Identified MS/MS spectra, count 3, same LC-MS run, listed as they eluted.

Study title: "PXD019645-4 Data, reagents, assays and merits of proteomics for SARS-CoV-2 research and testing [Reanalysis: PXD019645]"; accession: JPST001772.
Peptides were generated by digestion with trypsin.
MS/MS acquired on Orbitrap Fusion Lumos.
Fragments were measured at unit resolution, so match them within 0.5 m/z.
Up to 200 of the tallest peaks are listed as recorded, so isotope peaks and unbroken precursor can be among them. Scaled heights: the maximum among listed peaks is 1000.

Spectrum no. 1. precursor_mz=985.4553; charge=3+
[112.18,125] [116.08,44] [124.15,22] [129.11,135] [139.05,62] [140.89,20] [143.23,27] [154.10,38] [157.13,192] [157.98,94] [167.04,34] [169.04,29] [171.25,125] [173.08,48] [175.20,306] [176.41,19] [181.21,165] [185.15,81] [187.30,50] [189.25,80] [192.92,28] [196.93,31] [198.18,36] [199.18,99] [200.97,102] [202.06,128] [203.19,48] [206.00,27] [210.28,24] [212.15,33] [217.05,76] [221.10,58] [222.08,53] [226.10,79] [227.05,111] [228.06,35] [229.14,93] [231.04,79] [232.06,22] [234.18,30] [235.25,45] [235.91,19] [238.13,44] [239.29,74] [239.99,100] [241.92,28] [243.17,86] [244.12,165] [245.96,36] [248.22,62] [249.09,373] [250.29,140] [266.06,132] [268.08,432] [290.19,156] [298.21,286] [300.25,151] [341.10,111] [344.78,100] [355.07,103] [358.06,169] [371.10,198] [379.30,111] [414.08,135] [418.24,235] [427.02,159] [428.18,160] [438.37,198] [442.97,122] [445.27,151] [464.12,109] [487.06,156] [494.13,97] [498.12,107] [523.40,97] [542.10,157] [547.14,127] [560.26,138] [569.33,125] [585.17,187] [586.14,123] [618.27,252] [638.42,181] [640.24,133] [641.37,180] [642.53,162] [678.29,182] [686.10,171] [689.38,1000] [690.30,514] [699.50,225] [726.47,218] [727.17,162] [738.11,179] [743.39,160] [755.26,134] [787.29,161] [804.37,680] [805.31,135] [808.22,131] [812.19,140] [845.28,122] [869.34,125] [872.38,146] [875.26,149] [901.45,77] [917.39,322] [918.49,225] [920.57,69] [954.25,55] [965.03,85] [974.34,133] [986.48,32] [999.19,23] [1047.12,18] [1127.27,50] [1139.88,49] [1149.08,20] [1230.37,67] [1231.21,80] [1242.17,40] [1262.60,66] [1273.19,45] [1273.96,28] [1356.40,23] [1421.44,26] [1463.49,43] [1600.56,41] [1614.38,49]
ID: M[Oxidation]TNNEDSLSPTSSTLSNLELDAAEKDR, probability 99%
Chemical formula: C118H196N34O52S | Calculated mass: 2953.3459 Da | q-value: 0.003 | Neutral mass: 2953.344 Da
Annotation:
175.20: y_1
290.19: y_2
418.24: y_3
547.14: y_4
618.27: y_5
689.38: y_6
804.37: y_7
917.39: y_8
875.26: y_16²⁺
249.09: b_2
808.22: b_7
157.13: y_1-H2O
231.04: b_2-H2O
221.10: a_2
690.30: y_6 13C
805.31: y_7 13C
918.49: y_8 13C

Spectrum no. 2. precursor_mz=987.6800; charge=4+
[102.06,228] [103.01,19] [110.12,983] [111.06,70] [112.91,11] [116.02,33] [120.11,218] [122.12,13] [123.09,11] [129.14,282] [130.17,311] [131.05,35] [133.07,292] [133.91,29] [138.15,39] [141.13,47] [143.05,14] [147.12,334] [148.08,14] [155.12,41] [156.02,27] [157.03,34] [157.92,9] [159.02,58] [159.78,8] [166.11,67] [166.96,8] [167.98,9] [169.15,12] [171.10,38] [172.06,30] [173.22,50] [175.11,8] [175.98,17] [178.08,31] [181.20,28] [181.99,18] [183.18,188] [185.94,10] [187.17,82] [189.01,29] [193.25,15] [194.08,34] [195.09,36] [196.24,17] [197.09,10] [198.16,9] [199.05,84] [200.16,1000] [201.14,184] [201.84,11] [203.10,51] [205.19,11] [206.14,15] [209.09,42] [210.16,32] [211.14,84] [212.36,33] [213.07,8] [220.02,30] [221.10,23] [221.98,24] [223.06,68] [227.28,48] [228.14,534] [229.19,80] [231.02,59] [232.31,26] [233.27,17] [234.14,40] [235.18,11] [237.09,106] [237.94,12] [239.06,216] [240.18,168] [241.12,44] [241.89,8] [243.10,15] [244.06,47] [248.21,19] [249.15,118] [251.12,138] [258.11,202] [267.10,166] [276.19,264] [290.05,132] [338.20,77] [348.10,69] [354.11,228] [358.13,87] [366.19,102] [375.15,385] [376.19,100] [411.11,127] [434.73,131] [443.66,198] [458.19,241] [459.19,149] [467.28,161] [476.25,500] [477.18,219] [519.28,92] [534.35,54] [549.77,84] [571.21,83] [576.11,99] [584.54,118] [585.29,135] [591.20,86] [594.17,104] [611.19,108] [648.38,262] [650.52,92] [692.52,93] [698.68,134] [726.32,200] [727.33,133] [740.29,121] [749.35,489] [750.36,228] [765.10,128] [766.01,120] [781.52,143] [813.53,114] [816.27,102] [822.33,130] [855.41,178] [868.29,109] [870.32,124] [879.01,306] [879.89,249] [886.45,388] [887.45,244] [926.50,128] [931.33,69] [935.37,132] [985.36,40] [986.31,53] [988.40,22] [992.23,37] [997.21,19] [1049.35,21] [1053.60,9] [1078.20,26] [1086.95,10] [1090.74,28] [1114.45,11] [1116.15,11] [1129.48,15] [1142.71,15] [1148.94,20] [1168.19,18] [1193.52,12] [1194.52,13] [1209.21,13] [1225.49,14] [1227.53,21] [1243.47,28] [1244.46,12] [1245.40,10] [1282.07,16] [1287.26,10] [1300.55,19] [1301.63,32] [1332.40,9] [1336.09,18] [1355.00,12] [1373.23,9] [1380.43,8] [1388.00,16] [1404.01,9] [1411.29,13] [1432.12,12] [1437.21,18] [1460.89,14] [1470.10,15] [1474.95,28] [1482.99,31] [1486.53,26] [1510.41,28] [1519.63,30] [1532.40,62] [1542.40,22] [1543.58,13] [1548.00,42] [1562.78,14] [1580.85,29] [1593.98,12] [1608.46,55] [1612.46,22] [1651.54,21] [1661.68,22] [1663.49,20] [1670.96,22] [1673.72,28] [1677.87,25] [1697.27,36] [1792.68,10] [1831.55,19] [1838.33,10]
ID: NLFTLHESSDC[Carbamidomethyl]VTHDLLDC[Carbamidomethyl]EC[Carbamidomethyl]TGEEVHTGDSLEK, probability 99%
Chemical formula: C162H251N45O64S3 | Calculated mass: 3946.6932 Da | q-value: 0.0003 | Neutral mass: 3946.691 Da
Annotation:
147.12: y_1
276.19: y_2
195.09: y_3²⁺
591.20: y_5
648.38: y_6
749.35: y_7
886.45: y_8
443.66: y_8²⁺
985.36: y_9
1243.47: y_11
781.52: y_14²⁺
228.14: b_2
726.32: b_6
855.41: b_7
879.01: b_15²⁺
129.14: y_1-H2O
130.17: y_1-NH3
258.11: y_2-H2O
1673.72: y_15-NH3
211.14: b_2-NH3
358.13: b_3-NH3
200.16: a_2
375.15: b_3 or y_7²⁺
458.19: b_4-H2O or y_4-H2O
476.25: y_4 or b_4
935.37: b_16²⁺ or y_24³⁺
110.12: immonium H
120.11: immonium F
750.36: y_7 13C
887.45: y_8 13C
1244.46: y_11 13C

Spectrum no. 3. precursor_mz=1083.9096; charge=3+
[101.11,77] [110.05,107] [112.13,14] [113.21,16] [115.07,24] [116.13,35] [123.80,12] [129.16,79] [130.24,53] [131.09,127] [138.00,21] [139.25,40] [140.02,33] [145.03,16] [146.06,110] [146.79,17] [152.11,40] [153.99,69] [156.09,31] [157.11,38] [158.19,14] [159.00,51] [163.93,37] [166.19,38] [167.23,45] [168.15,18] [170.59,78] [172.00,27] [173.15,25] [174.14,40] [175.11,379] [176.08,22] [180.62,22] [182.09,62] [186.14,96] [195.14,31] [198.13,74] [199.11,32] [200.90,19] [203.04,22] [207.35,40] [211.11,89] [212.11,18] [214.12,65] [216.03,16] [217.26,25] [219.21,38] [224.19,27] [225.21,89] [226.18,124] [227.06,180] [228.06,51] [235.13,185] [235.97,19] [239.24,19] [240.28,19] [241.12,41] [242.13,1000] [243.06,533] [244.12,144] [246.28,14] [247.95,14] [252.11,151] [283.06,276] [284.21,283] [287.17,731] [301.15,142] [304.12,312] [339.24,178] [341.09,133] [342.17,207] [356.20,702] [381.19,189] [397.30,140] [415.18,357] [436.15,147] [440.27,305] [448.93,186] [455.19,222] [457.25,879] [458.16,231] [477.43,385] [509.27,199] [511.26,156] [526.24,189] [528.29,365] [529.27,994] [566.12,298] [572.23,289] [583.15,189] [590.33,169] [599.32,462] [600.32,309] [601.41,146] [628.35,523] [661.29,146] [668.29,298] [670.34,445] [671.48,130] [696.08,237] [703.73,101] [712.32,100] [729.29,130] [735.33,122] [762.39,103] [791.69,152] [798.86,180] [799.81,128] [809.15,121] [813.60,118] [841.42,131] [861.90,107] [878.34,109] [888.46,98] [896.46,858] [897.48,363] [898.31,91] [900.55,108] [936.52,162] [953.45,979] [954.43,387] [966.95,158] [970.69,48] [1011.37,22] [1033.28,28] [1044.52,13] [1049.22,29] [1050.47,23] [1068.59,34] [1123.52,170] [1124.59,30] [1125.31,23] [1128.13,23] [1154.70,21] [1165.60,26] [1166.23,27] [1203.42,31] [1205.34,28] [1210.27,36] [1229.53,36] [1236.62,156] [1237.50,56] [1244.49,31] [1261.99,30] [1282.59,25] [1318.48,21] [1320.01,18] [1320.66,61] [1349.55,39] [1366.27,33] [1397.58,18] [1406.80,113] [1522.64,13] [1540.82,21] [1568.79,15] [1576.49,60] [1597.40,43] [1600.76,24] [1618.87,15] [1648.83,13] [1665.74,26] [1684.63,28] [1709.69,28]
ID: [Acetyl]-MLQNVTPHNKLPGEGNAGLLGLGPEAAAPGKR, probability 99%
Chemical formula: C141H233N43O43S | Calculated mass: 3248.7088 Da | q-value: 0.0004 | Neutral mass: 3248.707 Da
Annotation:
175.11: y_1
152.11: y_2²⁺
180.62: y_3²⁺
457.25: y_4
528.29: y_5
599.32: y_6
670.34: y_7
896.46: y_9
448.93: y_9²⁺
953.45: y_10
477.43: y_10²⁺
1123.52: y_12
1236.62: y_13
1406.80: y_15
1648.83: y_18
966.95: y_21²⁺
841.42: y_26³⁺
174.14: b_1
287.17: b_2
415.18: b_3
529.27: b_4
628.35: b_5
729.29: b_6
157.11: y_1-H2O
342.17: y_3-H2O
936.52: y_10-NH3
712.32: b_6-NH3
146.06: a_1
511.26: y_5-NH3 or b_4-H2O
110.05: immonium H
458.16: y_4 13C
671.48: y_7 13C
897.48: y_9 13C
954.43: y_10 13C
1124.59: y_12 13C
1237.50: y_13 13C